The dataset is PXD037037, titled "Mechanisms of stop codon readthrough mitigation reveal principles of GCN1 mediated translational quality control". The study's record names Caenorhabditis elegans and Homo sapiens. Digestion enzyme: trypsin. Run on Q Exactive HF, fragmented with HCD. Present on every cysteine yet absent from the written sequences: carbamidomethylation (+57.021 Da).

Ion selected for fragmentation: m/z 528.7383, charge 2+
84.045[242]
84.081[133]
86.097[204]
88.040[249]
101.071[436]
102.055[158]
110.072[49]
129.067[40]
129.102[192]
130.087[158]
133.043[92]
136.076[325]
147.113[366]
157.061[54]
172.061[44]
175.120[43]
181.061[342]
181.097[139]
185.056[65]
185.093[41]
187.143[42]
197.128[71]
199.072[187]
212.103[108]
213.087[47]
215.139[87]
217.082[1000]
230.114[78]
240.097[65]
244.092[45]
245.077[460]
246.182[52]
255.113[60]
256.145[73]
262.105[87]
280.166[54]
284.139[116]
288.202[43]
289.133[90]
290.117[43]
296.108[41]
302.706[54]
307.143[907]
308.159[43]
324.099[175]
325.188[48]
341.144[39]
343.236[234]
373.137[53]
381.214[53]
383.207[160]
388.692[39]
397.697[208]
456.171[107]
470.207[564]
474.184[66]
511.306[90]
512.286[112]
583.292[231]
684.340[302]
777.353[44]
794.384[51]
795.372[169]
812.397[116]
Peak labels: E-H2O immonium 84.05; K-NH3 immonium 84.08; L/I immonium 86.10; a1 88.04; Q immonium 101.07; E immonium 102.06; y1-H2O 129.10; y1-NH3 130.09; C(cam) immonium 133.04; Y immonium 136.08; y1 147.11; internal TL-CO 187.14; internal TL-H2O 197.13; internal QT-H2O 212.10; internal TL 215.14; a2 217.08; internal QT 230.11; b2 245.08; y2-H2O 289.13; y2-NH3 290.12; internal YC-CO 296.11; y2 307.14; internal YC 324.10; b3 373.14; y6-H2O²⁺ 397.70; b4-H2O 456.17; y3 470.21; b4 474.18; y4 583.29; y5 684.34; y6-H2O 794.38; y6-NH3 795.37; y6 812.40
Assignment: DEQTLYCK
Est. probability: 0.99
Monoisotopic mass: 1055.4594 Da
Mass error: +2.5 ppm
Backbone bonds with an ion: 6 of 7
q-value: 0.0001
Protein's organism: Caenorhabditis elegans
Observed mass: 1055.462 Da
Order taken from the database: D1-E2